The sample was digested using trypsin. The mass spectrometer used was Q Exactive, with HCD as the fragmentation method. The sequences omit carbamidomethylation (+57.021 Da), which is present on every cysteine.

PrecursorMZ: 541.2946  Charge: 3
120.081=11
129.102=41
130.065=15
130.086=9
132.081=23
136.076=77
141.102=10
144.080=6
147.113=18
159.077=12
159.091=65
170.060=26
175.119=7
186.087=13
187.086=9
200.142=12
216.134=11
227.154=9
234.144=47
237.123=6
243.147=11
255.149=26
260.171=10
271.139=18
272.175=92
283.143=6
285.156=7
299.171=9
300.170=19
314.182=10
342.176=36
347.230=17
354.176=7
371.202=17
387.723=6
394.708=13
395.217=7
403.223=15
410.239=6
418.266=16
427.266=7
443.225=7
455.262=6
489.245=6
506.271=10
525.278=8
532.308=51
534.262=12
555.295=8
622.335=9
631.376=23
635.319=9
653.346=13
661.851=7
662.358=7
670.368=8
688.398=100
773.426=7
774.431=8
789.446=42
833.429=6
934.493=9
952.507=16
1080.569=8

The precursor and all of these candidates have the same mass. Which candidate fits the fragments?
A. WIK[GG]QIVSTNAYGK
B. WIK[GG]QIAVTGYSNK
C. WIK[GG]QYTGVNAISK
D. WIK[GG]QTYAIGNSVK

Answer: C

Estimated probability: 99%
What each peak is:
688.40: y7
272.18: a2
136.08: Y immonium
159.09: W immonium
532.31: y5
234.14: y2
789.45: y8
129.10: y1-H2O
342.18: GVNA internal
631.38: y6
300.17: b2
271.14: GVN internal
147.11: y1
371.20: K[GG]Q internal
347.23: y3
418.27: y4
952.51: y9
653.35: b4-NH3
186.09: NA internal
159.08: TG internal
534.26: K[GG]QY internal
216.13: y2-H2O
299.17: NAI internal
130.09: y1-NH3
670.37: b4
525.28: b3-NH3
1080.57: y10
662.36: y11^2+ 13C
661.85: y11^2+
285.16: VNA internal
833.43: b5